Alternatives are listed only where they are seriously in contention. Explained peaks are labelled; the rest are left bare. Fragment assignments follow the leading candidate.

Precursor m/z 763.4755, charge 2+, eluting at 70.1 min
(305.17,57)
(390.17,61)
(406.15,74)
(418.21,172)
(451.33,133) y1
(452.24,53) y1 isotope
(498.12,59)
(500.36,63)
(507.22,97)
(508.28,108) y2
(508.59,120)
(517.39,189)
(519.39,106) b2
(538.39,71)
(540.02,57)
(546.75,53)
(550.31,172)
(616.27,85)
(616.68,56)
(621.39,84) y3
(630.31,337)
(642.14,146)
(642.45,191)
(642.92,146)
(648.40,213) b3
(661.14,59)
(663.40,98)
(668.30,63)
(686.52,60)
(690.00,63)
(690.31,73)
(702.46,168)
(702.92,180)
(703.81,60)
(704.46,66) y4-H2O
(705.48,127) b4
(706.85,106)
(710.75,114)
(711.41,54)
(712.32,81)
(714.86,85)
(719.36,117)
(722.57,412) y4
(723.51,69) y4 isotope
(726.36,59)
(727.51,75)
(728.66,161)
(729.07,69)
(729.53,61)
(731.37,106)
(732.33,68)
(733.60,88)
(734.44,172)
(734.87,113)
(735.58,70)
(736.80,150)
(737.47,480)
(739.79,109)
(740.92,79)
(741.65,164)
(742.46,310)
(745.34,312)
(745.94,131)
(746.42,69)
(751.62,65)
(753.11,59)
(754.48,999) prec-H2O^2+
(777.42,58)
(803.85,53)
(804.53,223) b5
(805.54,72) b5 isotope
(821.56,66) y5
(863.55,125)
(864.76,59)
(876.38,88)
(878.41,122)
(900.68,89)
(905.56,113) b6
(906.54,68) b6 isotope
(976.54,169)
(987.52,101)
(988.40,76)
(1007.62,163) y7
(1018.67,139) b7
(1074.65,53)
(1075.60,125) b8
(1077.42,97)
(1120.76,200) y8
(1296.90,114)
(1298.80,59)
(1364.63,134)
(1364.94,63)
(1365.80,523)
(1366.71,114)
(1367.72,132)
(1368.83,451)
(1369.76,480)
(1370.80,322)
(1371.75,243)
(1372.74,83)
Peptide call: (+304.21)-TIEGVTLGK(+304.21)
Chance of being right: 0.99
Molecular formula: C56[13C]14H122N12[15N]4O20; Calculated monoisotopic mass: 1524.9372 Da; Matched intensity: 25%; Cleavages seen: 8 of 8; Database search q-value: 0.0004; Protein's organism: Streptomyces formicae; Residues the ladder does not order: none

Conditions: The origin of the sample is Streptomyces formicae. The sample: material: whole-cell biomass; medium: SFM agar; time: 5 days growth. Digestion of the proteins employed trypsin. For these measurements the instrument was Orbitrap Eclipse and fragmentation was done by CID. Low-resolution MS/MS; allow 0.5 m/z on fragment masses.